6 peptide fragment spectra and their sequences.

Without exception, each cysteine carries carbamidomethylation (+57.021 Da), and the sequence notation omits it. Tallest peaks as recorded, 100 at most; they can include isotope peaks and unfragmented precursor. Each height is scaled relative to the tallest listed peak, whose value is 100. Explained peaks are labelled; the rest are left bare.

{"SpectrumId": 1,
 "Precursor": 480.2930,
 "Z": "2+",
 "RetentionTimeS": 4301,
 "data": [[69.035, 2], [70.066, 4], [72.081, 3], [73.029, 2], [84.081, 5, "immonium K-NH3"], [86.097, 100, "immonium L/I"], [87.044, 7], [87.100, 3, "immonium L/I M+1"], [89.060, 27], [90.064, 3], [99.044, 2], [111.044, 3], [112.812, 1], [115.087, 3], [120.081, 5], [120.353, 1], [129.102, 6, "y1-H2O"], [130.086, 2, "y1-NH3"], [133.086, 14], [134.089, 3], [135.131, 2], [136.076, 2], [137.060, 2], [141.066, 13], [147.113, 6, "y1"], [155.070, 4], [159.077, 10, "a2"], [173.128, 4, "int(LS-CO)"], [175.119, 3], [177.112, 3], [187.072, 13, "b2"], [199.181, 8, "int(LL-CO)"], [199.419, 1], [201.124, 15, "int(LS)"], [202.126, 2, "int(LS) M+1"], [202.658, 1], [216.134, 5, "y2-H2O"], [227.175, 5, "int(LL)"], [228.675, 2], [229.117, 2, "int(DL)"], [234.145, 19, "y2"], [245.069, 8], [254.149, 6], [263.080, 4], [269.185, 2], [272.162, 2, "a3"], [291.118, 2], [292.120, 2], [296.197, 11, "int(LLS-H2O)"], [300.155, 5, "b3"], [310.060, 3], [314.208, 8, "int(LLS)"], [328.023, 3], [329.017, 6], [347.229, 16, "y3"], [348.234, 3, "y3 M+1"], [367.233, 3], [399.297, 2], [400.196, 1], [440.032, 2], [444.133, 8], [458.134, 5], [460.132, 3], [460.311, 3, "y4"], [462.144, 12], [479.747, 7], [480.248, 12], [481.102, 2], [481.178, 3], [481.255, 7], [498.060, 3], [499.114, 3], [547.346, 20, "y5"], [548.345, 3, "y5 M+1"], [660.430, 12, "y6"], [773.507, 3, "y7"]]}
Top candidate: ADLLSILSK, probability 0.99
Matched intensity: 56%

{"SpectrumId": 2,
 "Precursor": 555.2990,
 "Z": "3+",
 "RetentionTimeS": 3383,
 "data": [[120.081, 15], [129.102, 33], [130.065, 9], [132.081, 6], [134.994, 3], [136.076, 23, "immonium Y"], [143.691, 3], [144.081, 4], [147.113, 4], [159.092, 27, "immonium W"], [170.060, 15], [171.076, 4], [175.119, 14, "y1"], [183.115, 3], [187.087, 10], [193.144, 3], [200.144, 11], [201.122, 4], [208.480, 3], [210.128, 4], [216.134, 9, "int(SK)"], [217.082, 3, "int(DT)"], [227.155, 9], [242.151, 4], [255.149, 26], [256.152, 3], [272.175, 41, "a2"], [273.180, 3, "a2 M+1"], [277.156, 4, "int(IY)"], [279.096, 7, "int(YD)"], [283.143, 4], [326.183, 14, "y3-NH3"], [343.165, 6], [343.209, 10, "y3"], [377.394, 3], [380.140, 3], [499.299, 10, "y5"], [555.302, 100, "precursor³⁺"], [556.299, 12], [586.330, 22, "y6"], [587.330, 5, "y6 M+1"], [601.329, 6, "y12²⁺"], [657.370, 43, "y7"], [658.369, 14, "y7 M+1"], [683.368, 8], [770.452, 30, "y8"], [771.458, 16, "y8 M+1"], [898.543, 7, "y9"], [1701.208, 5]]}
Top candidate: WIYDTSKLASGVPAR, probability 0.99
Matched intensity: 66%

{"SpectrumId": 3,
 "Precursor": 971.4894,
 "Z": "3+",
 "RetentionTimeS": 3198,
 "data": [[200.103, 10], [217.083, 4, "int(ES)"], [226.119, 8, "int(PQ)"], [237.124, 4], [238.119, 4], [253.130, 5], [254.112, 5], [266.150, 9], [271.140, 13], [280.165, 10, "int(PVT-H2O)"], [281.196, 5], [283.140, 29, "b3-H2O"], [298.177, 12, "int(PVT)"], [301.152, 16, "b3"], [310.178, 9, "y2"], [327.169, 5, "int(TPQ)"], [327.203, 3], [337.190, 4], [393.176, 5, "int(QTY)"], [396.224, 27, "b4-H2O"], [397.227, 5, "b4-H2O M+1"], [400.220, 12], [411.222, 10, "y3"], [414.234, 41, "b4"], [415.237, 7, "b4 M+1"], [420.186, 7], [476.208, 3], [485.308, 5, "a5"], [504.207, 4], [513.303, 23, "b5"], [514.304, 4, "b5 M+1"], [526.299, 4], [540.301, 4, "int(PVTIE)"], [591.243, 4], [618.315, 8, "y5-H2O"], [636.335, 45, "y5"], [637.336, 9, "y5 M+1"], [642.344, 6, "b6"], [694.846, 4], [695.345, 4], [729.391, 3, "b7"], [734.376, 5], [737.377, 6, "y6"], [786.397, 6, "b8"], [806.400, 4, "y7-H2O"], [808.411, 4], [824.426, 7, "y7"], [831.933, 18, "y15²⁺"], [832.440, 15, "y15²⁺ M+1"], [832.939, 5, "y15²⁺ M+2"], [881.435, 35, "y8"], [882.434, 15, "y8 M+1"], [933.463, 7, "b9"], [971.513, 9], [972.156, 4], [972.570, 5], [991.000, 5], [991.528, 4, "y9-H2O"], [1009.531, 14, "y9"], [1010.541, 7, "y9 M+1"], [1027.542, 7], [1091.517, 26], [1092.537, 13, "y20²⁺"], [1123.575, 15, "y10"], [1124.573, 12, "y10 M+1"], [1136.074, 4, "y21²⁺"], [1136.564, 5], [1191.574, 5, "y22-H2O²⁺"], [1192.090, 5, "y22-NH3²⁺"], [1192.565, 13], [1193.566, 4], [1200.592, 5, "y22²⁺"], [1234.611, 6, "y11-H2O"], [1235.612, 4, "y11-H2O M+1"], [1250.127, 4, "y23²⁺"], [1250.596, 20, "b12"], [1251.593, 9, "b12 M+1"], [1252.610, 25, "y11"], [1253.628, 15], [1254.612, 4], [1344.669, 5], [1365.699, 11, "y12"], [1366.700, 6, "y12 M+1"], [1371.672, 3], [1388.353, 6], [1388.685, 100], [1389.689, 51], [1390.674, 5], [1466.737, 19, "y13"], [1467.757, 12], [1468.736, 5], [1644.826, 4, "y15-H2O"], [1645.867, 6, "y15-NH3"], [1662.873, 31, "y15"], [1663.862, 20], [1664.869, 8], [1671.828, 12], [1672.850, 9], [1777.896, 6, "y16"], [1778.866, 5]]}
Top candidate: DGKLVESGFTTDPVTIENKGSTPQTYK, probability 0.99
Matched intensity: 59%

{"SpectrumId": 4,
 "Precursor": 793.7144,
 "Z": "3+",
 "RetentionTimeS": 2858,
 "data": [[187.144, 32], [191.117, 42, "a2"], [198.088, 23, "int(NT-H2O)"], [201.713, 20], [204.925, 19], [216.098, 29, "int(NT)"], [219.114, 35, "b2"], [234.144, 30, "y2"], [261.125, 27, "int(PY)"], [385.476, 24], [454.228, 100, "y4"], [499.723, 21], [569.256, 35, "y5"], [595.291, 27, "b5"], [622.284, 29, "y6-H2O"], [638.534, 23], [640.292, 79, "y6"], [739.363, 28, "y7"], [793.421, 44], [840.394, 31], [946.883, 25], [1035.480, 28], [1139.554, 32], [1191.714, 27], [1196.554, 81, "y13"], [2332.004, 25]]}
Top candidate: AFM[Oxidation]KTPYNTLGGGANTVADGYSK, probability 0.90
Matched intensity: 62%

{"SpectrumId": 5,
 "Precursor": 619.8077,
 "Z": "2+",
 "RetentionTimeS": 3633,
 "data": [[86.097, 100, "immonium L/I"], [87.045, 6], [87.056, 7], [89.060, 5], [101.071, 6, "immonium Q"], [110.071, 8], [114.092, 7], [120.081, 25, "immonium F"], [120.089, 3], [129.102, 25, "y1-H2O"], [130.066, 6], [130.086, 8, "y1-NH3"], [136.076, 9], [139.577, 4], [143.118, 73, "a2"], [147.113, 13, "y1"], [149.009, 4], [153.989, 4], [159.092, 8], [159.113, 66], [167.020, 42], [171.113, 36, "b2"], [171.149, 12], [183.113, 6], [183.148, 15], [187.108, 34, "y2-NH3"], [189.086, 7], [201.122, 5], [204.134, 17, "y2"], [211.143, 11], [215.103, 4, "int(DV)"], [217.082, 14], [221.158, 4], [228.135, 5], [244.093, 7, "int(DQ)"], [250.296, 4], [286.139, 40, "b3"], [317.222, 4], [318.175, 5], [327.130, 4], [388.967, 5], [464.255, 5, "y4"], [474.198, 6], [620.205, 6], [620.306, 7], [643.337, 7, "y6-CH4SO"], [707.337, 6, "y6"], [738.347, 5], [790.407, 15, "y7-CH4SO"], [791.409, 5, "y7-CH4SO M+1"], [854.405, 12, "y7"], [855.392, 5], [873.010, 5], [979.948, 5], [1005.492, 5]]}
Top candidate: GLDVFDQM[Oxidation]LGK, probability 0.99
Matched intensity: 57%

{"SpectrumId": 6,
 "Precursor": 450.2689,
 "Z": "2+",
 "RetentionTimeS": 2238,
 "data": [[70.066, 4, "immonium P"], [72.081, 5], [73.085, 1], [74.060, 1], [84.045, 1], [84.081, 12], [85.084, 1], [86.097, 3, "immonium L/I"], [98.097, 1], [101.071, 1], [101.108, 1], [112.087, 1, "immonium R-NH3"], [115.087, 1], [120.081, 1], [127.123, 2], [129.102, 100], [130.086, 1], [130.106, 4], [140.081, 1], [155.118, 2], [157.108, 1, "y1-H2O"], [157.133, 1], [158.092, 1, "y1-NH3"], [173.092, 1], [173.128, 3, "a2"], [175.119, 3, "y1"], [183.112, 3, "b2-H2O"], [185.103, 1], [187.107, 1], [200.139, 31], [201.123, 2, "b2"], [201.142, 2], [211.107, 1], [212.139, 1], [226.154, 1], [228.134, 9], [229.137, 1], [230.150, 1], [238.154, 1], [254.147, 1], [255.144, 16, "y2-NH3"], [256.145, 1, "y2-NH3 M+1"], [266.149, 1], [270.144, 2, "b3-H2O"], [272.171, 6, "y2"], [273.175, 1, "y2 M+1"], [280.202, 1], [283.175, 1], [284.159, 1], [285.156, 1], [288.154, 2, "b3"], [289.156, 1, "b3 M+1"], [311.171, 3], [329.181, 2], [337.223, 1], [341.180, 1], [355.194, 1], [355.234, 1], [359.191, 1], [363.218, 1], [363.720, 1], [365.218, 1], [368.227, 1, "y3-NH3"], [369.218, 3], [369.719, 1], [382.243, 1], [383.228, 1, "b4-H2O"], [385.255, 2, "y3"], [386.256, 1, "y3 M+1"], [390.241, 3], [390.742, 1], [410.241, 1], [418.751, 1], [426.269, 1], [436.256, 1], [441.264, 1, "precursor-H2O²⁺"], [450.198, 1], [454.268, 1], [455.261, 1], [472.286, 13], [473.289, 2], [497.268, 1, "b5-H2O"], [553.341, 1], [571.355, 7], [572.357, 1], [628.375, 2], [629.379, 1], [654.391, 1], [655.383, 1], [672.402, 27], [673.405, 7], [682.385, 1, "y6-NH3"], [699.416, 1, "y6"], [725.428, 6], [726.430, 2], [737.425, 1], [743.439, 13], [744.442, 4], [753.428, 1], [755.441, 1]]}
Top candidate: SLSLNLPR, probability 0.98
Matched intensity: 16%

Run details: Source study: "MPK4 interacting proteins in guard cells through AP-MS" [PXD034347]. Origin (species): Arabidopsis thaliana. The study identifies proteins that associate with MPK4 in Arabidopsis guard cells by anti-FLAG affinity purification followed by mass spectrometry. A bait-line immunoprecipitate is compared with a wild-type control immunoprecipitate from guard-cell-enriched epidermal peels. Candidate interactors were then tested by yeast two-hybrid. Sample details: treatment: bait: anti-FLAG immunoprecipitation; extract: anti-FLAG immunoprecipitate. Protease used: trypsin. The instrument in this experiment was Q Exactive; ions were fragmented by HCD.